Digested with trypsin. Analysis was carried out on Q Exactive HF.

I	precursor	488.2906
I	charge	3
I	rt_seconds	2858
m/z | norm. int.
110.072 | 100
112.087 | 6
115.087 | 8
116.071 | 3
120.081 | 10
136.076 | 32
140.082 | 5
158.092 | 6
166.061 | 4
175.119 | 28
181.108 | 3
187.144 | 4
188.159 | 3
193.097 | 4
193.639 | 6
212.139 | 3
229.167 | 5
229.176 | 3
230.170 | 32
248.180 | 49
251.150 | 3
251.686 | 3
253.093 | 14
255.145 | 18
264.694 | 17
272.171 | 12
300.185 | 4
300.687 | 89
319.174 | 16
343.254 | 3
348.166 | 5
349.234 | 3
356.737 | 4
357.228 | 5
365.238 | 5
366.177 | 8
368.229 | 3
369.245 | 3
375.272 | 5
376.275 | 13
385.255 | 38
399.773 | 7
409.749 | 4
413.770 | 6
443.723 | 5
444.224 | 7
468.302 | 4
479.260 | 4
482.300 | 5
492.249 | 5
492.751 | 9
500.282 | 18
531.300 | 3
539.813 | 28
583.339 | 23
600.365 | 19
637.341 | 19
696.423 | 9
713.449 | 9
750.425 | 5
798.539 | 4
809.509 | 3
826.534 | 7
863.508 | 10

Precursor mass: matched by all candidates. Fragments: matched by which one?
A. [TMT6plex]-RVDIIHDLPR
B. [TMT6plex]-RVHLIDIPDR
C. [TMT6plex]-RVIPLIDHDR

Option A. Number of matched b and y ions: 17 for A, 4 for B and 2 for C.

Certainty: 0.99
Assignments: 110.07 [immonium H], 112.09 [immonium R-17], 158.09 [y1-17], 175.12 [y1], 193.64 [b1^2], 230.17 [tag ion], 251.15 [internal IH], 253.09 [internal HD], 255.15 [y2-17], 272.17 [y2], 300.69 [b3^2], 319.17 [y5^2], 357.23 [b4^2], 366.18 [internal IHD], 368.23 [y3-17], 385.26 [y3], 413.77 [b5^2], 479.26 [internal DIIH], 482.30 [b6^2], 500.28 [y4], 531.30 [b7-17^2], 539.81 [b7^2], 583.34 [b3-17], 600.37 [b3], 637.34 [y5], 696.42 [b4-17], 713.45 [b4], 750.43 [y6], 798.54 [a5], 809.51 [b5-17], 826.53 [b5], 863.51 [y7]